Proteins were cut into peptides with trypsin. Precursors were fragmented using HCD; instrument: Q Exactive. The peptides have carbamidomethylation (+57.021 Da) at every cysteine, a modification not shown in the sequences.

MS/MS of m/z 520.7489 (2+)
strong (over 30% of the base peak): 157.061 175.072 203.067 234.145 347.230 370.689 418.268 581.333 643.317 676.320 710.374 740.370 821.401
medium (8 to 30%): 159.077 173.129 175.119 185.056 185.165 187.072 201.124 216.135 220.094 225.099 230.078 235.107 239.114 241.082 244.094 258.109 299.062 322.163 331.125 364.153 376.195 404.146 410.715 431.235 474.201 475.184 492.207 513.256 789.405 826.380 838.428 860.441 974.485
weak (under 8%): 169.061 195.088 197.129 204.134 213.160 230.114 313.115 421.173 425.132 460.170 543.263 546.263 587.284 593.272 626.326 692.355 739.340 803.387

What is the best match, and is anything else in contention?
SDQEYAISK (0.99)

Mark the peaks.
234.145 y2, 347.230 y3, 418.268 y4, 581.333 y5, 710.374 y6, 838.428 y7, 203.067 b2, 331.125 b3, 460.170 b4, 216.135 y2-18, 201.124 y4-17(2+), 821.401 y7-17, 410.715 y7-18(2+), 185.056 b2-18, 313.115 b3-18, 175.072 a2, 230.114 int. QE-28, 235.107 int. YA, 244.094 int. DQ, 258.109 int. QE, 364.153 int. EYA, 421.173 int. QEY, 492.207 int. QEYA

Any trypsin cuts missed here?
No site was missed.